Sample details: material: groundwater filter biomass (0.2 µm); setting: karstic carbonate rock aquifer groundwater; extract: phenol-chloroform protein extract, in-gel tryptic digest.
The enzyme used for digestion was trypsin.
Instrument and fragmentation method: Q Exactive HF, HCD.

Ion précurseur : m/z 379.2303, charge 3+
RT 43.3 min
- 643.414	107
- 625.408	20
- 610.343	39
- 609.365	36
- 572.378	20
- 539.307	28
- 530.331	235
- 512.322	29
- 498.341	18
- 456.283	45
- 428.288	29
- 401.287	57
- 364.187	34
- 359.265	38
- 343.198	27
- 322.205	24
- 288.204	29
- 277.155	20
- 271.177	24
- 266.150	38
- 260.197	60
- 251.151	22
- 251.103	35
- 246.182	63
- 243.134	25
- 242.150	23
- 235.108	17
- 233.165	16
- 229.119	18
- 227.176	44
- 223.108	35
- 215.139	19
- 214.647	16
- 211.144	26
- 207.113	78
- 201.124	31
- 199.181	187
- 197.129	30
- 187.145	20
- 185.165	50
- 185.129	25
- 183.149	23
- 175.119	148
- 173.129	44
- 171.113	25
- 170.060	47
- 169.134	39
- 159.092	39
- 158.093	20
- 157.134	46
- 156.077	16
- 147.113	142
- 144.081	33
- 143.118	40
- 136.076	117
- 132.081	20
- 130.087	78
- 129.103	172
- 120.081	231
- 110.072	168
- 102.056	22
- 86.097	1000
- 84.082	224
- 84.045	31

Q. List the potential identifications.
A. KVDIASYLVK, probability 0.98

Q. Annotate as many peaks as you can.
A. 86.097 = immonium L/I | 84.082 = immonium K-NH3 | 129.103 = y1-H2O | 147.113 = y1 | 136.076 = immonium Y | 130.087 = y1-NH3 | 246.182 = y2 | 456.283 = b4 | 359.265 = y3 | 609.365 = y5 | 364.187 = internal-SYL | 428.288 = a4 | 343.198 = b3 | 211.144 = b2-NH3

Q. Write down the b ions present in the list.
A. b3 and b4.